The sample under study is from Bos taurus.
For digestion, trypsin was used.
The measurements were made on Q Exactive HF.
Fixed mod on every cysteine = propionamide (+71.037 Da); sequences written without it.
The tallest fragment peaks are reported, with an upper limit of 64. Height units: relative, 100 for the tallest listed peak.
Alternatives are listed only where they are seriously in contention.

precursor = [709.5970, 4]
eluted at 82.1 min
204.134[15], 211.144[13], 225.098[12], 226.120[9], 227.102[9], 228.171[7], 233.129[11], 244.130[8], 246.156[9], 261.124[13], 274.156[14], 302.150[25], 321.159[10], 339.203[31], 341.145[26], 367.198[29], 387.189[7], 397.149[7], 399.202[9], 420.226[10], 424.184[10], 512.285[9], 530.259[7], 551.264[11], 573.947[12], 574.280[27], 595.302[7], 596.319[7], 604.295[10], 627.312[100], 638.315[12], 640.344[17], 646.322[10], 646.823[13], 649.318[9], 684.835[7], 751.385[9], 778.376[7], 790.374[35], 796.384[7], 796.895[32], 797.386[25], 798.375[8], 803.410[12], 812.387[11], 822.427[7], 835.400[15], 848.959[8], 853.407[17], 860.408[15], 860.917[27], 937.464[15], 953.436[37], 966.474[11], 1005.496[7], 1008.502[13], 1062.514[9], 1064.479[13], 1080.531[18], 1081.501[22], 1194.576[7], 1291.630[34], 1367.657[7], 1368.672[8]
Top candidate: VGSIEYFGLGGYPGFPLQYYPYYGK
Conf.: secure, 99%
Formula: C141H187N27O36
Theoretical neutral mass: 2834.3632 Da
From protein: Sodium/potassium-transporting ATPase subunit beta (ATP1B1, G3MWR4)
Precursor neutral mass: 2834.359 Da
Annotation:
627.312: y5
953.436: y7
790.374: y6
1291.630: y10
796.895: y13++
339.203: b4-H2O
367.198: y3
302.150: int PGF
1081.501: y8
1080.531: b11
853.407: b8
640.344: int PGFPLQ
204.134: y2
835.400: b8-H2O
261.124: int YP
646.823: y10++ 13C
211.144: int PL
1064.479: y8-NH3
966.474: b9
233.129: int YP-CO
424.184: int YYP
646.322: y10++
649.318: b6
399.202: int PGFP
1062.514: b11-H2O
226.120: b3-H2O
512.285: int PGFPL
1368.672: y24++
244.130: b3
1194.576: y9
530.259: y4
778.376: b7-H2O
1005.496: b10-H2O
796.384: b7
387.189: int GSIE